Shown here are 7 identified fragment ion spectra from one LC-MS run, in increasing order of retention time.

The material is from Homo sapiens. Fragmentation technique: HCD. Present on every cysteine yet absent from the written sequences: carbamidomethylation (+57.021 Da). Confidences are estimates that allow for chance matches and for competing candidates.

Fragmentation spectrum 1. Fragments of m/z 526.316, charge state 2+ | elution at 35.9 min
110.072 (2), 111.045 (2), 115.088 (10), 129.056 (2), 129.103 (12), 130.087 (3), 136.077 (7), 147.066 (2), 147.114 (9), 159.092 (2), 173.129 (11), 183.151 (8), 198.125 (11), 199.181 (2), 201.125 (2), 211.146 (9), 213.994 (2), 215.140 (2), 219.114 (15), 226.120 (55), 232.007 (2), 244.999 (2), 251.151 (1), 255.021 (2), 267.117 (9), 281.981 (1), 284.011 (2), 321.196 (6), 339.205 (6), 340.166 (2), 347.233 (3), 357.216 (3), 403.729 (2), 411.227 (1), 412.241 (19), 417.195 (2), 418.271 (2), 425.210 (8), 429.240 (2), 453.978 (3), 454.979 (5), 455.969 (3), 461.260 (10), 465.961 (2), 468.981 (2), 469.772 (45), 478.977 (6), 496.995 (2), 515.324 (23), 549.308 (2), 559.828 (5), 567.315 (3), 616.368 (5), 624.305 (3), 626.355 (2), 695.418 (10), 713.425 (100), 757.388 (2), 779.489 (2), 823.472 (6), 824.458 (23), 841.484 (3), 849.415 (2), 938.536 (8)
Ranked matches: {"IPQPTPASLK": 0.99}
Labelled peaks:
ion	m/z
y1-H2O	129.103
y1-NH3	130.087
y1	147.114
internal-SL-CO	173.129
a2	183.151
internal-PQ-CO	198.125
internal-SL	201.125
b2	211.146
internal-PQ	226.120
b3-H2O	321.196
b3	339.205
y3	347.233
y7²⁺	357.216
y8-H2O²⁺	412.241
y4	418.271
y9-NH3²⁺	461.260
y9²⁺	469.772
y5	515.324
internal-PTPASL	567.315
y6	616.368
y7-H2O	695.418
y7	713.425
y8-H2O	823.472
y8-NH3	824.458
y8	841.484
y9	938.536

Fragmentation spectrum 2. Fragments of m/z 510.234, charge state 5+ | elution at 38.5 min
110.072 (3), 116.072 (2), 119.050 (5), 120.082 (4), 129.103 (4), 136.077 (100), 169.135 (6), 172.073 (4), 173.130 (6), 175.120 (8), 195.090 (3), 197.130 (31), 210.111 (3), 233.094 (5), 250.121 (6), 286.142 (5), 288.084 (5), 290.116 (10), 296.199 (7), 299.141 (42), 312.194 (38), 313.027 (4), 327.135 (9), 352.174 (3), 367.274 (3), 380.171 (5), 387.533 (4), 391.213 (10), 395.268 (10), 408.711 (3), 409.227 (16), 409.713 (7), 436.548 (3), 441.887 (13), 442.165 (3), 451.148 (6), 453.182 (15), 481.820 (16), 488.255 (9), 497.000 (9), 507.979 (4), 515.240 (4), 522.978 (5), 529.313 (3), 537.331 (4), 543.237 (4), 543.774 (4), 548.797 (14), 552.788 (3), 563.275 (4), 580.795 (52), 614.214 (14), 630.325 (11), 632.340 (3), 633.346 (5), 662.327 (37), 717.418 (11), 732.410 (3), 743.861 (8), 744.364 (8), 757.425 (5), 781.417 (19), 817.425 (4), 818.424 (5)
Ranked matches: {"YYDGDIGNYYYGQGHPM(ox)KPHR": 0.99}
Labelled peaks:
ion	m/z
imm(H)	110.072
imm(Y)	136.077
internal-GN	172.073
y1	175.120
internal-GH	195.090
internal-GDI	286.142
internal-DGD	288.084
a2	299.141
b2	327.135
internal-GQGH	380.171
y10³⁺	387.533
y6²⁺	391.213
y11³⁺	441.887
b3	442.165
internal-YDGD	451.148
y8²⁺	488.255
y4	537.331
y9-NH3²⁺	543.774
y10-CH4SO²⁺	548.797
y10²⁺	580.795
b5	614.214
y11-CH4SO²⁺	630.325
y11²⁺	662.327
y6-CH4SO	717.418
y12²⁺	743.861
y12²⁺ 13C	744.364
y6	781.417

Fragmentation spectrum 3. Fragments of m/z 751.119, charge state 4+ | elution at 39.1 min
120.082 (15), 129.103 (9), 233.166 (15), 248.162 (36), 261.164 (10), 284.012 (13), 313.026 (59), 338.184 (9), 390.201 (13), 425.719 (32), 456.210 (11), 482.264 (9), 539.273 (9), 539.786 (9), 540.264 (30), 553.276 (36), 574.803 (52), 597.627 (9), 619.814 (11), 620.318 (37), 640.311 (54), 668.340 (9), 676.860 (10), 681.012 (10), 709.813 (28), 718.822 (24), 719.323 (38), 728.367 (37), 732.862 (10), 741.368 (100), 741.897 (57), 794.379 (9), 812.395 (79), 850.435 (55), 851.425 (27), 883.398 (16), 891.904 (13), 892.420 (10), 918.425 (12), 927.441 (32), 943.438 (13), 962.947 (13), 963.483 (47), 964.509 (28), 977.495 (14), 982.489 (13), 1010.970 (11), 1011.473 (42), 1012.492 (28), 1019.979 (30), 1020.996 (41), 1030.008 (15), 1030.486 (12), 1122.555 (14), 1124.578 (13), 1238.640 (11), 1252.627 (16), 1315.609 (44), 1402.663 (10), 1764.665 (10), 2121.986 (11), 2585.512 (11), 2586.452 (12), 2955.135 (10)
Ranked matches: {"LAAHM(ox)PAAALNAAGSVHSPSTSMATSSQYR": 0.90}
Labelled peaks:
ion	m/z
y2	338.184
b8²⁺	390.201
b9²⁺	425.719
b10²⁺	482.264
b11²⁺	539.273
b5	540.264
y4	553.276
b12²⁺	574.803
y5	640.311
y6	741.368
y7-H2O	794.379
y7	812.395
b9	850.435
y17-NH3²⁺	883.398
y17²⁺	891.904
y18-H2O²⁺	918.425
y18²⁺	927.441
y8	943.438
y19²⁺	962.947
b21-H2O²⁺	977.495
y20-H2O²⁺	1010.970
y20-NH3²⁺	1011.473
y20²⁺	1019.979
b22-H2O²⁺	1020.996
b22²⁺	1030.008
y9	1030.486
b24-NH3²⁺	1122.555
y12	1315.609
y13	1402.663

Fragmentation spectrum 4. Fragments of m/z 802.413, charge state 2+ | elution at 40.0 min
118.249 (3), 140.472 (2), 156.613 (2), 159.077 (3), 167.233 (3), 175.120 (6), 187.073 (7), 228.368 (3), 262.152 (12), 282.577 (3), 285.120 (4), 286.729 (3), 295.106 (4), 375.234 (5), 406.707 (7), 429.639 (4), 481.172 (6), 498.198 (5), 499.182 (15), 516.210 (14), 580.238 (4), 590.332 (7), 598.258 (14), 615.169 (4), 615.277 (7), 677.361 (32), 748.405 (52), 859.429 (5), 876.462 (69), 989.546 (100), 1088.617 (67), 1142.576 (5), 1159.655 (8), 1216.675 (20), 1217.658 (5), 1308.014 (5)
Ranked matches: {"WSNGAVLQASSQLSR": 0.90}
Labelled peaks:
ion	m/z
internal-AS	159.077
y1	175.120
y2	262.152
y3	375.234
y5	590.332
y6	677.361
y7	748.405
y8-NH3	859.429
y8	876.462
y9	989.546
y10	1088.617
y11	1159.655
y12	1216.675

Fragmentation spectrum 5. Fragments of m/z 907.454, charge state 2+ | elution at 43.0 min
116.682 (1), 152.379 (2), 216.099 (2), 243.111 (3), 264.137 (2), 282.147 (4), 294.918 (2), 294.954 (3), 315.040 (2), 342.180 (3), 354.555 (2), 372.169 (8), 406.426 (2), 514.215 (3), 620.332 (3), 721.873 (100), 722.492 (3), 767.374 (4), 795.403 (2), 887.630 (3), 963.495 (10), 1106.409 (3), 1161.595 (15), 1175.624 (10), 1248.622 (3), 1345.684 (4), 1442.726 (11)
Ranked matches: {"WGQPPSPTPVPRPPDAD": 0.90}
Labelled peaks:
ion	m/z
internal-PPS-H2O	264.137
internal-PPS	282.147
b3	372.169
y5	514.215
y14²⁺	721.873
y7	767.374
y9	963.495
y11	1161.595
y12	1248.622
y13	1345.684
y14	1442.726

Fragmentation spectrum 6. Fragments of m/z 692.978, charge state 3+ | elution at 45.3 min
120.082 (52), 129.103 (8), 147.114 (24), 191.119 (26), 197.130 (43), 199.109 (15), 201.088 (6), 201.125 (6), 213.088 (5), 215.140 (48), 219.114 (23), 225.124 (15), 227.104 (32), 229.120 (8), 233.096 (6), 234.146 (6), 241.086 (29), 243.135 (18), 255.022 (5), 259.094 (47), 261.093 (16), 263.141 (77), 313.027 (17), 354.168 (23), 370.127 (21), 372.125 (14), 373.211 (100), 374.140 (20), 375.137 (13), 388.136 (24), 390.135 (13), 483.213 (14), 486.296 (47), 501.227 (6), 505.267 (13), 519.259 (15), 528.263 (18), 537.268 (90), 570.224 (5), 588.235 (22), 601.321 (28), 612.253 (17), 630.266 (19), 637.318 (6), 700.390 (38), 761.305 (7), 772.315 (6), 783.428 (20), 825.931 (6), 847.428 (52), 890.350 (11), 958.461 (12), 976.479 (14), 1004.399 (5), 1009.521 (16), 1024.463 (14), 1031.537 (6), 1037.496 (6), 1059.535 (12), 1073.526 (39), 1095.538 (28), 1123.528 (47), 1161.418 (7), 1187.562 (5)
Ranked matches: {"EIEEEMENPEM(ox)VDLPEK": 0.99}
Labelled peaks:
ion	m/z
y1-H2O	129.103
y1	147.114
internal-PE-CO	199.109
internal-DL-CO	201.125
a2	215.140
b2-H2O	225.124
internal-PE	227.104
internal-DL	229.120
internal-EM-CO	233.096
b2	243.135
internal-EE	259.094
internal-EM	261.093
b3-H2O	354.168
internal-EEE-H2O	370.127
internal-EEM-H2O	372.125
y3	373.211
internal-PEM(ox)	374.140
internal-MEN	375.137
internal-EEE	388.136
internal-EEM	390.135
b4-H2O	483.213
y4	486.296
b4	501.227
y9-CH4SO²⁺	505.267
y9-H2O²⁺	528.263
y9²⁺	537.268
internal-PEM(ox)VD	588.235
y5	601.321
b5-H2O	612.253
b5	630.266
y6	700.390
b6	761.305
y7-CH4SO	783.428
y7	847.428
b7	890.350
y8-H2O	958.461
y8	976.479
b8	1004.399
y9-CH4SO	1009.521
y9	1073.526
y10	1187.562

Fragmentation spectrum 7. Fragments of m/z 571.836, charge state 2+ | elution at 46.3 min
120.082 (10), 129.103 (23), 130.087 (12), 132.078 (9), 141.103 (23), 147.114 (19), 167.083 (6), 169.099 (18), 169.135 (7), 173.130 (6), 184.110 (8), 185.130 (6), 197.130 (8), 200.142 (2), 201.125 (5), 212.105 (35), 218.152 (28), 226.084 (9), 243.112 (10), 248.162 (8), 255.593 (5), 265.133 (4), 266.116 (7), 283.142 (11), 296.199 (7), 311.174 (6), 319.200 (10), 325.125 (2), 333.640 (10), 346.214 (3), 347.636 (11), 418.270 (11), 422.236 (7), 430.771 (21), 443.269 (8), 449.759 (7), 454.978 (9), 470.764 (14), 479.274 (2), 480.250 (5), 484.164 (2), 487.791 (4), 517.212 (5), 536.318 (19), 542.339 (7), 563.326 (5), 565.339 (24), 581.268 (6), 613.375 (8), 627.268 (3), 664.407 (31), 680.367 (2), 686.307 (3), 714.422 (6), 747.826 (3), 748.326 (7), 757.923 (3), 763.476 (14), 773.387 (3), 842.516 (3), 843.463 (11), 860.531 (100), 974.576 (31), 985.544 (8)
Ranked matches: {"APNPVVFVATK": 0.99}
Labelled peaks:
ion	m/z
imm(F)	120.082
y1-H2O	129.103
y1-NH3	130.087
a2	141.103
y1	147.114
b2	169.099
internal-PV-CO	169.135
internal-PN-CO	184.110
internal-PV	197.130
internal-PN	212.105
y2	248.162
b3-H2O	265.133
b3-NH3	266.116
b3	283.142
internal-PVV	296.199
internal-NPV	311.174
y3	319.200
internal-VVF	346.214
y4	418.270
y8²⁺	430.771
internal-PVVF	443.269
y9-NH3²⁺	479.274
y9²⁺	487.791
y10²⁺	536.318
internal-PVVFV	542.339
prec-NH3²⁺	563.326
y5	565.339
internal-PVVFVA	613.375
y6	664.407
y7	763.476
y8-H2O	842.516
y8	860.531
y9	974.576